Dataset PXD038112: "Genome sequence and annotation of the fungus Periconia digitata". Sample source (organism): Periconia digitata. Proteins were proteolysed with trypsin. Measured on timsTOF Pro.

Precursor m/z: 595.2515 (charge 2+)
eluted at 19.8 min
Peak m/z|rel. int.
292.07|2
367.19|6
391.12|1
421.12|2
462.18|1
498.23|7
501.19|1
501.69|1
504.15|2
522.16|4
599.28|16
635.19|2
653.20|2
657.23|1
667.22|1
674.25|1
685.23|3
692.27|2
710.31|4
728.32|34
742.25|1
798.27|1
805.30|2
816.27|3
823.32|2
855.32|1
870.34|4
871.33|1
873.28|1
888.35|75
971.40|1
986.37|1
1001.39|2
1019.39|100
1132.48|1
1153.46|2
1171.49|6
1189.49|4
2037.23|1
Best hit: GIMC(cam)ETMYGK
Chance of being right: 0.99
Modifications: carbamidomethylation on C4
Theoretical neutral mass: 1188.4977 Da
Precursor error: -7.8 ppm
Backbone bonds with an ion: 8 of 9
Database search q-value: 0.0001
Protein match: Glutamine synthetase (PDIGIT_LOCUS3313, A0A9W4XJ08)
Protein's organism: Periconia digitata
Measured neutral mass: 1188.488 Da
Peptide ends: one end was not made by the enzyme
Order taken from the database: G9-K10
Peak identities: {"292.07": "internal-MC(cam)", "367.19": "y3", "391.12": "internal-C(cam)ET", "421.12": "internal-MC(cam)E", "462.18": "b4", "498.23": "y4", "501.19": "y8-H2O^2+", "501.69": "y8-NH3^2+", "522.16": "internal-MC(cam)ET", "599.28": "y5", "674.25": "b6-H2O", "692.27": "b6", "710.31": "y6-H2O", "728.32": "y6", "805.30": "b7-H2O", "823.32": "b7", "870.34": "y7-H2O", "871.33": "y7-NH3", "888.35": "y7", "986.37": "b8", "1001.39": "y8-H2O", "1019.39": "y8", "1132.48": "y9", "1189.49": "precursor"}